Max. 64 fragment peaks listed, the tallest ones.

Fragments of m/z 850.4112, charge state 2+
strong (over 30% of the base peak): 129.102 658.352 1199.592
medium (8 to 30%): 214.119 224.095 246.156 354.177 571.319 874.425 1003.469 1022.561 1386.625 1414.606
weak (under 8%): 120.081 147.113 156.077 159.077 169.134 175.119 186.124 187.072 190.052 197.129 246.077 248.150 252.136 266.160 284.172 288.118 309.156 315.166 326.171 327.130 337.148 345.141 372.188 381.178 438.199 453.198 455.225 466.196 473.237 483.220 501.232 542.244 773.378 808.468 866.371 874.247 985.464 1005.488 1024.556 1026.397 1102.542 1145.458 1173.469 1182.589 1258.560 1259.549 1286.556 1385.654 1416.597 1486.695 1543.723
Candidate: [+57.0215]-VGTGEPVETDSPVEAR, probable
Molecular formula: C70H114N20O29
Calculated mass: 1698.8061 Da
Intensity explained: 68%
Backbone bonds with an ion: 13 of 15
Protein match: Titin (Ttn, A2ASS6)
Residues: 14959-14974
Order taken from the database: P12-E14
Peak identities: 129.102: a1; 159.077: internal GT; 169.134: internal PV-CO; 175.119: y1; 186.124: a2; 187.072: internal GE; 197.129: internal PV; 214.119: b2; 246.156: y2; 288.118: internal TGE; 315.166: b3; 326.171: internal EPV; 345.141: internal GTGE; 354.177: b4-H2O; 372.188: b4; 473.237: a5; 483.220: b5-H2O; 501.232: b5; 542.244: internal PVETD; 571.319: y5; 658.352: y6; 773.378: y7; 874.425: y8; 985.464: y9-H2O; 1003.469: y9; 1102.542: y10; 1199.592: y11; 1385.654: y13; 1486.695: y14; 1543.723: y15

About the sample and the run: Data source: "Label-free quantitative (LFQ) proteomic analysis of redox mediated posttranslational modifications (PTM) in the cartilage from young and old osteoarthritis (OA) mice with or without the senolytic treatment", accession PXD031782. Taxon: Mus musculus. The study asks whether intra-articular senolytic treatment (UBX0101, a p53/MDM2 interaction inhibitor) changes oxidative post-translational modifications (advanced glycation and lipoxidation end products) and protein abundance in knee joint cartilage of young and aged mice with surgically induced osteoarthritis. Young (10 week) and aged (19 month) male mice received anterior cruciate ligament transection and then vehicle or UBX0101 injections, and cartilage proteins were analysed by label-free proteomics. The sample: strain: C57BL/6; material: knee joint cartilage; health: osteoarthritis (anterior cruciate ligament transection). Protein digestion was performed with trypsin. For these measurements the instrument was Q Exactive HF.